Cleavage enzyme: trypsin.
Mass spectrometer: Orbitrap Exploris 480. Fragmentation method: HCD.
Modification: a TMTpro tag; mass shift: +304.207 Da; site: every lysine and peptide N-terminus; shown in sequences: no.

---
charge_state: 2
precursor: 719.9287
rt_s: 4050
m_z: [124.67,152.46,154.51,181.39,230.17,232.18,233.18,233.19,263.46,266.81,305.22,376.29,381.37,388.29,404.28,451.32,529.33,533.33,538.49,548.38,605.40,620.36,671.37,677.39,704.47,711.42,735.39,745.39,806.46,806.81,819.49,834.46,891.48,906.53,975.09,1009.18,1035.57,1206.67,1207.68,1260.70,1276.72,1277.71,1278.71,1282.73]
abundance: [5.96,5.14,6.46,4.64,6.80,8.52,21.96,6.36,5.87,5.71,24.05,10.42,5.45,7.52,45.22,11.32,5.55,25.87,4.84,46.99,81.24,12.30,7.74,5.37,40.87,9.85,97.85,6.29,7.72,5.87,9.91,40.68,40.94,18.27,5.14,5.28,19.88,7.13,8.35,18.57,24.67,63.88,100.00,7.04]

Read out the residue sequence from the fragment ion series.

The precursor at m/z 719.9287, charge 2+, has a neutral mass of 1437.843 Da.

The y ladder begins at 19.018 (water plus a proton) and is read from the C-terminus:
y1 451.32: +432.30 = K(+304.21)
y2 548.38: +97.06 = P
y3 605.40: +57.02 = G
y4 704.47: +99.07 = V
y5 819.49: +115.02 = D
y6 906.53: +87.04 = S
y7 1035.57: +129.04 = E
Mass difference, last y ion to MH+: 403.28 = V with the terminal +304.21

Here is the b series, read from the N-terminus and starting from a proton (1.007):
b1 404.28: +403.27 = V with the terminal +304.21
b2 533.33: +129.05 = E
b3 620.36: +87.03 = S
b4 735.39: +115.03 = D
b5 834.46: +99.07 = V
b6 891.48: +57.02 = G
MH+ less water exceeds the last b ion by 529.36, corresponding to a mass that would fit K(+304.21) + P

The matching peptide is VESDVGPK; 1437.832 Da is its calculated mass.

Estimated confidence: 0.99
Ion assignments: 451.32: y1, 548.38: y2, 605.40: y3, 704.47: y4, 819.49: y5, 906.53: y6, 1035.57: y7, 404.28: b1, 533.33: b2, 620.36: b3, 735.39: b4, 834.46: b5, 891.48: b6, 376.29: a1, 806.46: a5, 305.22: intact tag